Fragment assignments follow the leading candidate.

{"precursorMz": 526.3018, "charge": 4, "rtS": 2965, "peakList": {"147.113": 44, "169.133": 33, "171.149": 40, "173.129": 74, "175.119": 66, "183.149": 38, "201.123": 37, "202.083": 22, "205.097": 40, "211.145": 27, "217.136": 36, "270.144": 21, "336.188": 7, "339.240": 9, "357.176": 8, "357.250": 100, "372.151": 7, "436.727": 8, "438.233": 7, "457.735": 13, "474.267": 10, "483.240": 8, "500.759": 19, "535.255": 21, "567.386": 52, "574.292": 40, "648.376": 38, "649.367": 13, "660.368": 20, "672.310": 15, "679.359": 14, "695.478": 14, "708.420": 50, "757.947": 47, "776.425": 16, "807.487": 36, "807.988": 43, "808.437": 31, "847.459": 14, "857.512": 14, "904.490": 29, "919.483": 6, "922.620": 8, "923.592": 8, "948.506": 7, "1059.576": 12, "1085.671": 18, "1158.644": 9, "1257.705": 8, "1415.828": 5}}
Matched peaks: 147.113 y1; 202.083 b2; 339.240 y3-18; 357.250 y3; 372.151 b4-18; 500.759 b10-17^2; 567.386 y5; 695.478 y6; 708.420 y12^2; 757.947 y13^2; 807.487 y14^2; 807.988 y14^2 isotope; 922.620 y8; 1085.671 y9; 1415.828 y12
Peptide: NSSTVVVSDKYNLKPIPLK
ID confidence: confident
Modified residues: none; Calculated monoisotopic mass: 2101.1783 Da; Error: -0.1 ppm; Backbone bonds with an ion: 10 of 18; Observed mass: 2101.178 Da

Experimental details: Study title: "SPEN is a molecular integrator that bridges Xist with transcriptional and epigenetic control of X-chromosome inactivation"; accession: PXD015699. The biological source of the sample is Mus musculus. Sample conditions: material: nuclear extract; extract: GFP-trap immunoprecipitate. The proteins had been digested by trypsin. MS/MS on Q Exactive HF-X, fragmentation by HCD.